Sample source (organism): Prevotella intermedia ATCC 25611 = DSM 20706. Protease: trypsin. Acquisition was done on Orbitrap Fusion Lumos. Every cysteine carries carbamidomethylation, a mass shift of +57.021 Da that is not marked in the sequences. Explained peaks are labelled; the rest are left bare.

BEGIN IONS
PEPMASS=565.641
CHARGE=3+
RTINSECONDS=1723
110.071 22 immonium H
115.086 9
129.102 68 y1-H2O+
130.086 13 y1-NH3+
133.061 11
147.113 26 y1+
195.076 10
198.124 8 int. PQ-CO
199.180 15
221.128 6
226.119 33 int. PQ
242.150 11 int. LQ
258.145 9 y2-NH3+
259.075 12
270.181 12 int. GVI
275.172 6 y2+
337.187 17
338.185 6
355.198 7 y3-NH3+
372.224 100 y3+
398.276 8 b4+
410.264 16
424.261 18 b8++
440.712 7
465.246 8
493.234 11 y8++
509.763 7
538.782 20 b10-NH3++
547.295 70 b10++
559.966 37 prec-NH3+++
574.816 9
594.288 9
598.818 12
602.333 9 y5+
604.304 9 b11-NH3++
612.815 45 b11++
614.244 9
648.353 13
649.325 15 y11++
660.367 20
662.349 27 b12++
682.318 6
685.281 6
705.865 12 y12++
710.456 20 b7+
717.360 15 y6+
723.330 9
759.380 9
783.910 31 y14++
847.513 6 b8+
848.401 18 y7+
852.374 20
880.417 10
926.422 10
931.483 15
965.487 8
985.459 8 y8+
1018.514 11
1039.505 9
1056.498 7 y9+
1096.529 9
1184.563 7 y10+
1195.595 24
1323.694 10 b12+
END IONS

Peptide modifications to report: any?
No, nothing to report.

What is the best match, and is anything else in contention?
* KGVILQAHMDMVPQK 0.99

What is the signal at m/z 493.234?
The signal at m/z 493.234 corresponds to y8++, namely the last 8 residues (HMDMVPQK), charge 2+.

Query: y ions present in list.
y1, y2, y3, y5, y6, y7, y8, y9, y10, y11, y12 and y14.

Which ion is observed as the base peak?
The m/z 372.224 peak is y3+, meaning the last 3 residues (PQK), charge 1+.

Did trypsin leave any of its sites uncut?
No cut occurred after K1, so the count is 1.